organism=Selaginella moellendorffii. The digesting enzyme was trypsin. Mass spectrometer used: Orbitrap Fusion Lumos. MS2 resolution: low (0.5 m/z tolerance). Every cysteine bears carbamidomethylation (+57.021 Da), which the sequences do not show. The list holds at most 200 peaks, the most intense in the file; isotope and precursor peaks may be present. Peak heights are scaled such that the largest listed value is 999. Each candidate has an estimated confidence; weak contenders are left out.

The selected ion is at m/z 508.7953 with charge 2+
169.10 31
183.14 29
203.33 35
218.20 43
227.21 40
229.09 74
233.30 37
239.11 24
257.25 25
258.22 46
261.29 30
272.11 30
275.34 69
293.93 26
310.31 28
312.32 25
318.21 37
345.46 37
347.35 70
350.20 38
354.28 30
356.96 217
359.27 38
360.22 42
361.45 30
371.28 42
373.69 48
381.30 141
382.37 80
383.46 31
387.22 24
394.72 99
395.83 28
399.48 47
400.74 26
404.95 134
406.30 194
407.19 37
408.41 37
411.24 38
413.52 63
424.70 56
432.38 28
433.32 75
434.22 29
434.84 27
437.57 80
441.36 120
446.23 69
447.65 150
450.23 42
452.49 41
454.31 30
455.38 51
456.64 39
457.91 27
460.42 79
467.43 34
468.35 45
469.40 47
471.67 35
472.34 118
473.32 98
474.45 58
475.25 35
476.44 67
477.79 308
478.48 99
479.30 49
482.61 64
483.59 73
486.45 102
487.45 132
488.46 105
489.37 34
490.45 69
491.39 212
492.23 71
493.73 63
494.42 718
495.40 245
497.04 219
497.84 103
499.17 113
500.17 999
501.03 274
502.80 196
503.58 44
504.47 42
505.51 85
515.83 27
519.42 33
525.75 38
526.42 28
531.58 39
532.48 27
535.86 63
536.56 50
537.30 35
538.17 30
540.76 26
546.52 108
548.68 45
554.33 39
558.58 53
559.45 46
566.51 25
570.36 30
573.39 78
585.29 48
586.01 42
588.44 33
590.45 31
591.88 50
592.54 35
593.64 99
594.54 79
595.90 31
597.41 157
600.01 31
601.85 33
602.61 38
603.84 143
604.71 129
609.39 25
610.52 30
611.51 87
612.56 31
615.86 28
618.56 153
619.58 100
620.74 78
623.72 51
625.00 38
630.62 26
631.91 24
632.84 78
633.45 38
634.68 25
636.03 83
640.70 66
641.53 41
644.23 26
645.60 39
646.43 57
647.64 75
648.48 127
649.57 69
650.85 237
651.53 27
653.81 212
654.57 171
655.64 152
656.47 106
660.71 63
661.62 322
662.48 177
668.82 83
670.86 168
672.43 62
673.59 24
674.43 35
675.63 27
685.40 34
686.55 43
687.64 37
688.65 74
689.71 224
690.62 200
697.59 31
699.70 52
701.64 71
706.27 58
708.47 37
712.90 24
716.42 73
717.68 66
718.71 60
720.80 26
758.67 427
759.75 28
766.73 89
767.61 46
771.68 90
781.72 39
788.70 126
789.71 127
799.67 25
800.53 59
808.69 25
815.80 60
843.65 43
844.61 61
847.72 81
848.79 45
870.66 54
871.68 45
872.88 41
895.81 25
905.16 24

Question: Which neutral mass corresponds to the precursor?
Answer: The value is 1015.576 Da, the product of (m/z − 1.00728) and 2.

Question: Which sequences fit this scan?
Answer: EVVAIVMQK
Est. probability: 0.99

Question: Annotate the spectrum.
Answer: 275.34 = y2 | 381.30 = b4-H2O | 406.30 = y3 | 407.19 = y3 isotope | 494.42 = b5-H2O | 495.40 = b5-H2O isotope | 500.17 = precursor-H2O++ | 505.51 = y4 | 611.51 = b6 | 612.56 = b6 isotope | 618.56 = y5 | 689.71 = y6 | 788.70 = y7